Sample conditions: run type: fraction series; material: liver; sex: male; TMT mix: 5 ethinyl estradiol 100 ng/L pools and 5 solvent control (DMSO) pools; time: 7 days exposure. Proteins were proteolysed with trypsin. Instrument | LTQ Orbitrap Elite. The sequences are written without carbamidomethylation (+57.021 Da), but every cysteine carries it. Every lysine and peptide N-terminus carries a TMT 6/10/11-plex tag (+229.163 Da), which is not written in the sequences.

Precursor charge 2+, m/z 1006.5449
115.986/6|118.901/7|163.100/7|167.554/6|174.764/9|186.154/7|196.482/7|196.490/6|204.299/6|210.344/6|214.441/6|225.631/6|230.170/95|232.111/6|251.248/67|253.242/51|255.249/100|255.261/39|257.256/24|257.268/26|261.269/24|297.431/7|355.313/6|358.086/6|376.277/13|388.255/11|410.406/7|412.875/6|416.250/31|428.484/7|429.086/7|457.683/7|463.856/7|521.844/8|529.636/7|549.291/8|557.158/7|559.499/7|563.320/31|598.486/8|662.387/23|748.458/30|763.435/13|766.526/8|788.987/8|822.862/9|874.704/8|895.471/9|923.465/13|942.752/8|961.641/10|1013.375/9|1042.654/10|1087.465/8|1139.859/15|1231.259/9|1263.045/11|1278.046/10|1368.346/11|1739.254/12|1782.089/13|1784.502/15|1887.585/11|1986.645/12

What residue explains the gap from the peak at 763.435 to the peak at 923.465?
They sit 160.030 apart, and that matches cysteine (C) with carbamidomethylation (residue mass 160.031).

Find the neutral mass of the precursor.
It is 2011.075 Da, since (m/z − 1.00728) × 2 gives that value.

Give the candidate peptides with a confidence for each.
WFVTCVNQPQFK
Certainty: firm, 99%

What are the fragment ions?
376.277 y1, 748.458 y4, 416.250 b1, 563.320 b2, 662.387 b3, 763.435 b4, 923.465 b5, 388.255 a1, 895.471 a5, 230.170 whole tag

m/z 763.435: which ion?
The m/z 763.435 peak is b4, meaning the first 4 residues (WFVT), charge 1+.

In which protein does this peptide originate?
Eukaryotic translation elongation factor 1 gamma (A0A3Q2GQB4), residues 168 to 179.